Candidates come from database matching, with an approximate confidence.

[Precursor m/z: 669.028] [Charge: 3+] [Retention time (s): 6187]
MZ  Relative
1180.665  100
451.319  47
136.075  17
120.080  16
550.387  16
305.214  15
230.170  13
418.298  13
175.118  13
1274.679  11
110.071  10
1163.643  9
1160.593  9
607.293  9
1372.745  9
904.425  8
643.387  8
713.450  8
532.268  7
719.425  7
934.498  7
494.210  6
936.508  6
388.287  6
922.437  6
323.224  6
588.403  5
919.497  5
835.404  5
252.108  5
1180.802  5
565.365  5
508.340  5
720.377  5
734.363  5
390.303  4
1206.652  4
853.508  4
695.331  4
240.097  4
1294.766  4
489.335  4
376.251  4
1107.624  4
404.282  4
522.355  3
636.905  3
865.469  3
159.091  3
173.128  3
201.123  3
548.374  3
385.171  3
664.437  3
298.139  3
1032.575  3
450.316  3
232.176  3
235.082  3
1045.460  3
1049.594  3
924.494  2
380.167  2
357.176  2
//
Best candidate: NHQNLLDSLEQYVK(tmtpro)
Probability: 99%
Modified residues: a TMTpro tag on K14; Elemental formula: C82[13C]7H142N22[15N]2O28; Monoisotopic mass: 2004.0601 Da; Share of listed intensity explained: 31%; Bond coverage: 10 of 13; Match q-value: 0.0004; Precursor neutral mass: 2004.062 Da; Order taken from the database: N1-H2, L9-Q11
Interpreted peaks: 110.07 imm H, 136.08 imm Y, 235.08 b2-NH3, 252.11 b2, 305.21 whole tag, 380.17 b3, 451.32 y1, 494.21 b4, 550.39 y2, 607.29 b5, 713.45 y3, 720.38 b6, 835.40 b7, 904.43 b8-H2O, 922.44 b8

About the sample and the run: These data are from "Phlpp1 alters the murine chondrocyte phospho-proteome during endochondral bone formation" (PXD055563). Source species: Mus musculus. Conditions of this sample: material: chondrocytes; extract: total protein (unenriched); fraction: 02. Peptides were produced with trypsin as the protease. Note that the instrument was Orbitrap Fusion Lumos.